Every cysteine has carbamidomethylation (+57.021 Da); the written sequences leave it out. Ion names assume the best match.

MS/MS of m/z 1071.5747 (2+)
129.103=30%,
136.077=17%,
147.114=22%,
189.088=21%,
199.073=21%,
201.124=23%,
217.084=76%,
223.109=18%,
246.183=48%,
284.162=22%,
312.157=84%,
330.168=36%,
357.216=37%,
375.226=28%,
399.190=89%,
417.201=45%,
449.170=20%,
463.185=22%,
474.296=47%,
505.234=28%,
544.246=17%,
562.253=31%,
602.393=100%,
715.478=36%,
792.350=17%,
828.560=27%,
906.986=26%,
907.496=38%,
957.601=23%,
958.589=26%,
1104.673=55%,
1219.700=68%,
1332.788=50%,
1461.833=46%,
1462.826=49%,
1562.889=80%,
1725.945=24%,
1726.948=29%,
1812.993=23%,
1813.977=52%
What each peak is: {"y1": 147.114, "y2": 246.183, "y3": 375.226, "y4": 474.296, "y5": 602.393, "y6": 715.478, "y7": 828.560, "y8": 957.601, "y9": 1104.673, "y10": 1219.700, "y11": 1332.788, "y12": 1461.833, "y13": 1562.889, "y14": 1725.945, "y15": 1812.993, "y15 2+": 906.986, "b2": 217.084, "b3": 330.168, "b4": 417.201, "y1-H2O": 129.103, "y3-H2O": 357.216, "b2-H2O": 199.073, "b3-H2O": 312.157, "b4-H2O": 399.190, "b5-H2O": 562.253, "b7-H2O": 792.350, "a2": 189.088, "internal IS": 201.124, "internal ELDF": 505.234, "immonium Y": 136.077, "y15 2+ iso1": 907.496, "y12 iso1": 1462.826, "y14 iso1": 1726.948}
Best hit: DTISYTELDFELIKVEVK [high]
Modified residues: none
Monoisotopic mass: 2141.1144 Da
Mass error: +9.6 ppm
Explained intensity: 89%
Backbone bonds with an ion: 16 of 17
From protein: Olfactomedin-4 (OLFM4, Q6UX06)
Location: 147-164
Organism: Homo sapiens
Measured neutral mass: 2141.135 Da

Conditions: Species sampled: Homo sapiens. Cleaved with trypsin. Fragmented by HCD.